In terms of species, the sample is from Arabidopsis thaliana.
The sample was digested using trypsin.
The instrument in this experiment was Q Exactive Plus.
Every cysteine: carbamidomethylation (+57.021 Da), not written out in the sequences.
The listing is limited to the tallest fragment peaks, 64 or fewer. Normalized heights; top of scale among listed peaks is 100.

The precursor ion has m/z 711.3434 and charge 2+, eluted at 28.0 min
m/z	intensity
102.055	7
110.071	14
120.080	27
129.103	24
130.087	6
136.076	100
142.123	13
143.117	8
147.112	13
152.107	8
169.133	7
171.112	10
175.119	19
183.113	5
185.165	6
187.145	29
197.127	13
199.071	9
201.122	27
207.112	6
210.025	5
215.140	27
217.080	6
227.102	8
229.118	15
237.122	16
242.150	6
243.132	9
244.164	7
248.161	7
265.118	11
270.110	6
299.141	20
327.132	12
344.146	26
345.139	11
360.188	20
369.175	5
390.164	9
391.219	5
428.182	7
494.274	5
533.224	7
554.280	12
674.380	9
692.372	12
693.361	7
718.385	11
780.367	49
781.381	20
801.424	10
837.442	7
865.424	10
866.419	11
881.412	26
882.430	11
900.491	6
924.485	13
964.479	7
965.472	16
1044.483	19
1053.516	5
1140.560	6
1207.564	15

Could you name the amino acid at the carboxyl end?
Lysine (K)

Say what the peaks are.
147.112 → y1+ +K
248.161 → y2+ +T
391.219 → y3+ +E[+14.0157]
554.280 → y4+ +Y
780.367 → y6+ +PE
881.412 → y7+ +T
1044.483 → y8+ +Y
1207.564 → y9+ +Y
215.140 → b2+ +LT
129.103 → y1-H2O+
130.087 → y1-NH3+
197.127 → b2-H2O+
360.188 → b3-H2O+
187.145 → a2+
390.164 → int PEY
428.182 → int TYY
533.224 → int PEYE[+14.0157]
102.055 → immonium E
136.076 → immonium Y

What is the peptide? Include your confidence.
LTYYTPEYE[+14.0157]TK
Reliability: very likely
Alternatives: none close

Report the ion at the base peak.
The ion immonium Y gives the peak at m/z 136.076; it corresponds to the immonium ion of tyrosine.

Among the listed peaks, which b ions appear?
b2.

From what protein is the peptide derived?
Ribulose bisphosphate carboxylase large chain (rbcL, O03042), residues 22 to 32 (not unique: other genes encoding it, 1).